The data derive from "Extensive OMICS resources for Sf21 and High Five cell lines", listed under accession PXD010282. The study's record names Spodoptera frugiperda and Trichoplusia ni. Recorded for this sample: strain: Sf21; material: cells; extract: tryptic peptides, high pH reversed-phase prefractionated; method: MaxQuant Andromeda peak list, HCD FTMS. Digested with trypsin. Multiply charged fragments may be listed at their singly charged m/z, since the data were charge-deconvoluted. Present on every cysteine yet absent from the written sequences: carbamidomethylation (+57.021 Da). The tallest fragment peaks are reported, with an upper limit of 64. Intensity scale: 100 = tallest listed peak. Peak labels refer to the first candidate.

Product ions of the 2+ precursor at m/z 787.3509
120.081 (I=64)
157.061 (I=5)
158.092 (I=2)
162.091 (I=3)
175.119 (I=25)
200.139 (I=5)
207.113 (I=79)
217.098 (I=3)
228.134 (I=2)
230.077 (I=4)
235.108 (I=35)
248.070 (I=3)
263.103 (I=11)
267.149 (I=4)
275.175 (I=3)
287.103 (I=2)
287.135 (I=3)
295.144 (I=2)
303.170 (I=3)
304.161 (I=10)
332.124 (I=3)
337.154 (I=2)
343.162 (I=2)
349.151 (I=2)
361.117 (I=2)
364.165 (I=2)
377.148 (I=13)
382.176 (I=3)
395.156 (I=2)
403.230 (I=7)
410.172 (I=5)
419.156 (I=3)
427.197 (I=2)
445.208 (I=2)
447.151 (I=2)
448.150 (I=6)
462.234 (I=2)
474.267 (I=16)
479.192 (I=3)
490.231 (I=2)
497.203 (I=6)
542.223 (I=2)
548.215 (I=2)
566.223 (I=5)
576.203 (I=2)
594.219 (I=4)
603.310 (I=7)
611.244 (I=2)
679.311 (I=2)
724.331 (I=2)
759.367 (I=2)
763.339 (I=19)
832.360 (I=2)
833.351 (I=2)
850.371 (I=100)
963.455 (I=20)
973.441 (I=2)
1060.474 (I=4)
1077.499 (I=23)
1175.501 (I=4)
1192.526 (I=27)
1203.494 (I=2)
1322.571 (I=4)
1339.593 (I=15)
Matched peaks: y1 175.119 | y2 304.161 | y3 403.230 | y4 474.267 | y5 603.310 | y6 763.339 | y7 850.371 | y8 963.455 | y9 1077.499 | y10 1192.526 | y11 1339.593 | b2 235.108 | b3 382.176 | b4 497.203 | b5 611.244 | b6 724.331 | y1-17 158.092 | y2-17 287.135 | y7-18 832.360 | y7-17 833.351 | y9-17 1060.474 | y10-17 1175.501 | y11-17 1322.571 | b2-18 217.098 | b3-18 364.165 | b4-18 479.192 | b5-17 594.219 | a2 207.113 | internal NI-28 200.139 | internal NI 228.134 | internal DN 230.077 | internal SC 248.070 | internal FD 263.103 | internal FF-28 267.149 | internal FF 295.144 | internal DNI 343.162 | internal CEA 361.117 | internal FDN 377.148 | internal FFD 410.172 | internal SCEA 448.150 | internal FDNI 490.231 | imm. F 120.081
Candidates:
#1 SFFDNISCEAVER, 0.99
Chemical formula: C67H100N18O24S; Precursor error: -0.4 ppm; Bond coverage: 11 of 12; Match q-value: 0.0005; Precursor neutral mass: 1572.687 Da